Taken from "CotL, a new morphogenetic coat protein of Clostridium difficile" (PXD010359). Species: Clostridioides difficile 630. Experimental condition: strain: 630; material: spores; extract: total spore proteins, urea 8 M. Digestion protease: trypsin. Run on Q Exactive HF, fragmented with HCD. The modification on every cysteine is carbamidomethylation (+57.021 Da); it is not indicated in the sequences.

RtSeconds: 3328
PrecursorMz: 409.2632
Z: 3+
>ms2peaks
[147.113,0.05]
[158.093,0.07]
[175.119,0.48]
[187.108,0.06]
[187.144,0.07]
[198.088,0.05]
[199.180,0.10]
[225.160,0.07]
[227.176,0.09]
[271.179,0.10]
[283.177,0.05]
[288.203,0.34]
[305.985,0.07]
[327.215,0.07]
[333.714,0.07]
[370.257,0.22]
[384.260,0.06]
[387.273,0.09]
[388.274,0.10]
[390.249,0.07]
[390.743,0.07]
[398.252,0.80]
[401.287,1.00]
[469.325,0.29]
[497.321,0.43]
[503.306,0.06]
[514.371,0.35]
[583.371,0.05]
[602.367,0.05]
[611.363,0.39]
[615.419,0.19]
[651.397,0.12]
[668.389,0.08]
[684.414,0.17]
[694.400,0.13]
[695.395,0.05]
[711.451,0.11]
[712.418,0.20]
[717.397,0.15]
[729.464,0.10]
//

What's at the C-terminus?
R (arginine).

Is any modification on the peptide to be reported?
No modifications to list.

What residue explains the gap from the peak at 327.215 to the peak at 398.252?
The interval measures 71.037 and matches alanine (A), residue mass 71.037.

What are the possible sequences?
RIGAVNTILLR, probability 99%

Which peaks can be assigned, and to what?
158.093 -> y1-17, 175.119 -> y1, 199.180 -> int(IL-28), 227.176 -> int(IL), 271.179 -> y2-17, 288.203 -> y2, 327.215 -> b3, 370.257 -> a4, 384.260 -> y3-17, 398.252 -> b4, 401.287 -> y3, 469.325 -> a5, 497.321 -> b5, 514.371 -> y4, 583.371 -> a6, 611.363 -> b6, 615.419 -> y5, 684.414 -> a7, 694.400 -> b7-18, 711.451 -> y6-18, 712.418 -> b7, 729.464 -> y6

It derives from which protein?
Shikimate dehydrogenase (NADP(+)) (aroE1, Q187E7), residues 81 to 91.

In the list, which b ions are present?
b3, b4, b5, b6 and b7.

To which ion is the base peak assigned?
m/z 401.287 is assigned as y3, that is, the last 3 residues (LLR), charge 1+.